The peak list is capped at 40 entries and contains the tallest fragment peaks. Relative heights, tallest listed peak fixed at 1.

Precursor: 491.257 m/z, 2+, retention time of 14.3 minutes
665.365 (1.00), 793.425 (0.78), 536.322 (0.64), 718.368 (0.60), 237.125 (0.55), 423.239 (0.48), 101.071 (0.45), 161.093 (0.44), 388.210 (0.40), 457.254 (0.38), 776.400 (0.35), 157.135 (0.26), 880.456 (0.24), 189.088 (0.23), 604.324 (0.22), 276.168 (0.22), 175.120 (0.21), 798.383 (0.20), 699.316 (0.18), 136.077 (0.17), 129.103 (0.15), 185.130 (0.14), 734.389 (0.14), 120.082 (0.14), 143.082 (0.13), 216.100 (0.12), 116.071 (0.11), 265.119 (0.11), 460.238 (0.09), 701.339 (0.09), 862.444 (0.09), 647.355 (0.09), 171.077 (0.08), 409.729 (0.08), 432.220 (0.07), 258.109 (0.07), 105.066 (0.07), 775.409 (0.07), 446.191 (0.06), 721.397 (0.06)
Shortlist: {"TSQELFTR": "99%"}
Mods: none | Formula: C42H68N12O15 | Share of listed intensity explained: 63% | Cleavages seen: 7 of 7 | Protein match: Branched-chain-amino-acid aminotransferase (ilvE, A0A8S0WG78) | Precursor neutral mass: 980.499 Da | Order taken from the database: none
Labelled peaks: 665.365 (y5), 793.425 (y6), 536.322 (y4), 423.239 (y3), 101.071 (immonium Q), 161.093 (a2), 388.210 (y6-H2O 2+), 776.400 (y6-NH3), 880.456 (y7), 189.088 (b2), 276.168 (y2), 175.120 (y1), 120.082 (immonium F), 216.100 (internal SQ), 862.444 (y7-H2O), 647.355 (y5-H2O), 171.077 (b2-H2O), 432.220 (y7-NH3 2+), 258.109 (internal QE), 775.409 (y6-H2O), 446.191 (b4)

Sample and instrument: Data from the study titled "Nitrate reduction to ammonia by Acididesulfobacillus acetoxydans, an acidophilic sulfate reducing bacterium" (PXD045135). Sample source (organism): Acididesulfobacillus acetoxydans. Conditions of this sample: strain: DSM 29876; material: cells; medium: anoxic basal medium with glycerol and yeast extract; time: mid-exponential phase; treatment: nitrate as electron acceptor (20 mM nitrate). Protease: trypsin. Instrument and fragmentation method: Orbitrap Exploris 480, HCD.